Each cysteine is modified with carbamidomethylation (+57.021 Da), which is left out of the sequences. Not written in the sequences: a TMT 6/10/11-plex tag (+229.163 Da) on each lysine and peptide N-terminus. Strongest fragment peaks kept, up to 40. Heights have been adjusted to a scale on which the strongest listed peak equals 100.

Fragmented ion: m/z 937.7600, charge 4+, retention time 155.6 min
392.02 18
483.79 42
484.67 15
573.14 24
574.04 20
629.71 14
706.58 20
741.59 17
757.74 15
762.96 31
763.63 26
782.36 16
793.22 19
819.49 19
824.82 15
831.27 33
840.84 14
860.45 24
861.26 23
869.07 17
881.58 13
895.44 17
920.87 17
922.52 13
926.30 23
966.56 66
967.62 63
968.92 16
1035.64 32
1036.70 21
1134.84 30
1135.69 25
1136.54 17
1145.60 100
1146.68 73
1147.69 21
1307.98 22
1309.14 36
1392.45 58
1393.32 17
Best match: WVPLGLAPAPSSATTPSLATSAAILPSTPSTGTQNR (90%)
PTMs: only the fixed ones
Chemical formula: C163[13C]4H272N43[15N]O53
Precursor error: +1.7 ppm
Matched intensity: 46%
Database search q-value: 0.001
From protein: Nuclear export mediator factor NEMF (PAPYR_11165, A0ABQ8U9C9)
Position in protein: 308-343
Organism: Paratrimastix pyriformis
Measured neutral mass: 3747.011 Da
Residues whose order the peaks leave open: W1-G5, P8-A9, P10-T15, P16-S21, A22-L25, P26-T28, S30-R36
Labelled peaks: 392.02 is b5^2; 483.79 is b7^2; 757.74 is y15^2; 763.63 is y7; 782.36 is b5; 860.45 is y8; 895.44 is b6; 966.56 is b7; 1035.64 is y21^2; 1134.84 is b9; 1135.69 is b9 isotope; 1145.60 is y11; 1146.68 is y11 isotope; 1307.98 is y27^2

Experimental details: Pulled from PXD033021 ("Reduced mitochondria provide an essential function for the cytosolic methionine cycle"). The sample derives from Paratrimastix pyriformis. Sample details: material: cells; tmt channels: differential centrifugation subcellular fractions (LOPIT). The sample was digested using trypsin. Fragmentation: CID; instrument: Orbitrap Fusion. Expect fragment mass errors of up to 0.5 m/z.